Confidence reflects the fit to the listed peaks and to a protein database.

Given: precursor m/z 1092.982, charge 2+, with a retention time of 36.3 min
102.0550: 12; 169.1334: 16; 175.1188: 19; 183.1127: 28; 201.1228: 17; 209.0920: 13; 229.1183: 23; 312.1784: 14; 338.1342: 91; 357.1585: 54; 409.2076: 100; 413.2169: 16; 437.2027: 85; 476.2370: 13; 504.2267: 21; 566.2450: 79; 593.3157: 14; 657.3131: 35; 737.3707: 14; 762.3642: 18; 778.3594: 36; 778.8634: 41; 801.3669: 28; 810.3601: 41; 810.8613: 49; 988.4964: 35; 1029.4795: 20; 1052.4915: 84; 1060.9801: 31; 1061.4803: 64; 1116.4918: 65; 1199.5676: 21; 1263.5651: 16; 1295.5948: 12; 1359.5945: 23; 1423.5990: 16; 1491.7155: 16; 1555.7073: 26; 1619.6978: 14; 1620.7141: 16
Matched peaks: 175.1188 -> y1; 312.1784 -> y2; 657.3131 -> y5; 801.3669 -> y7; 1116.4918 -> y10; 1263.5651 -> y11; 1423.5990 -> y12; 1619.6978 -> y14; 810.3601 -> y14²⁺; 209.0920 -> b2; 338.1342 -> b3; 437.2027 -> b4; 566.2450 -> b5; 762.3642 -> b7; 593.3157 -> y5-CH4SO; 737.3707 -> y7-CH4SO; 1052.4915 -> y10-CH4SO; 1199.5676 -> y11-CH4SO; 1359.5945 -> y12-CH4SO; 1555.7073 -> y14-CH4SO; 778.3594 -> y14-CH4SO²⁺; 409.2076 -> a4; 1060.9801 -> precursor-CH4SO²⁺; 357.1585 -> PVC[+57.0215] internal; 504.2267 -> PVC[+57.0215]F internal; 102.0550 -> immonium E; 778.8634 -> y14-CH4SO²⁺ iso1; 810.8613 -> y14²⁺ iso1; 1061.4803 -> precursor-CH4SO²⁺ iso1; 1620.7141 -> y14 iso1
Best candidate: [-17.0265]-QPEVEPVC[+57.0215]FPAM[+15.9949]GSPTM[+15.9949]HR (99%)
Modified residues: cyclisation to pyroglutamate on the N-terminus, carbamidomethylation on C8, oxidation on M12 and oxidation on M17
Monoisotopic mass: 2183.9438 Da
Intensity explained: 85%
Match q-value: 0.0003
Measured neutral mass: 2183.949 Da

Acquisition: Sample details: run type: standard; material: synthetic tryptic peptide pool. The peptide ions were fragmented by HCD; the mass spectrometer was Orbitrap Fusion ETD. Source: synthetic peptides.